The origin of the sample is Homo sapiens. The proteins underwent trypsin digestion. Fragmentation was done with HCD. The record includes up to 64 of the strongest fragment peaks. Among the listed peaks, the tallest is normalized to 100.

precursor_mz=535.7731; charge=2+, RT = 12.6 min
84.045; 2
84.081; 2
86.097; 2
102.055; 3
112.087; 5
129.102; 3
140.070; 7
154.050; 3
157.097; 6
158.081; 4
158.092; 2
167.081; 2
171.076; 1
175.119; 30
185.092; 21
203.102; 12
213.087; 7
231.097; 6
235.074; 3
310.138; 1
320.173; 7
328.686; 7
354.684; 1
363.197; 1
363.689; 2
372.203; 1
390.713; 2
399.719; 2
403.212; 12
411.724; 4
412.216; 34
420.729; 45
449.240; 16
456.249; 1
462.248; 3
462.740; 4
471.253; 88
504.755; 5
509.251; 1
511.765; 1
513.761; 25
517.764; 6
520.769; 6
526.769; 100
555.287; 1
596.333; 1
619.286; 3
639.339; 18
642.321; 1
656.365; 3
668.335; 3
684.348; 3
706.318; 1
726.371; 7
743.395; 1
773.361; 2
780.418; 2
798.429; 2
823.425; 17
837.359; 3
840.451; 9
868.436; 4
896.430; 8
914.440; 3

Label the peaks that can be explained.
- y1 +R, 175.119
- y3 +PM, 403.212
- y5 +PR, 656.365
- y5++, 328.686
- y6 +S, 743.395
- y6++, 372.203
- y7 +P, 840.451
- y7++, 420.729
- y8++ +T, 471.253
- b2 +ET, 231.097
- b6, 668.335
- b8 +PM, 896.430
- y1-NH3, 158.092
- y5-NH3, 639.339
- y5-NH3++, 320.173
- y6-NH3, 726.371
- y6-H2O++, 363.197
- y6-NH3++, 363.689
- y7-NH3, 823.425
- y7-H2O++, 411.724
- y7-NH3++, 412.216
- y8-H2O++, 462.248
- y8-NH3++, 462.740
- b2-H2O, 213.087
- b3-H2O, 310.138
- a1, 102.055
- a2, 203.102
- a8, 868.436
- parent-H2O++, 526.769
- int(PS-CO), 157.097
- int(PS-H2O), 167.081
- int(PS), 185.092
- imm. E-H2O, 84.045
- imm. R-NH3, 112.087

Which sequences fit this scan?
ETPSPRPMR
Confidence: 99%
Close rivals: none

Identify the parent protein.
Serine/arginine repetitive matrix protein 2 (SRRM2, Q9UQ35), residues 2737 to 2745.

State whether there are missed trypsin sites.
There are none.

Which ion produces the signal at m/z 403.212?
Peak m/z 403.212 -> y3: the last 3 residues (PMR), charge 1+.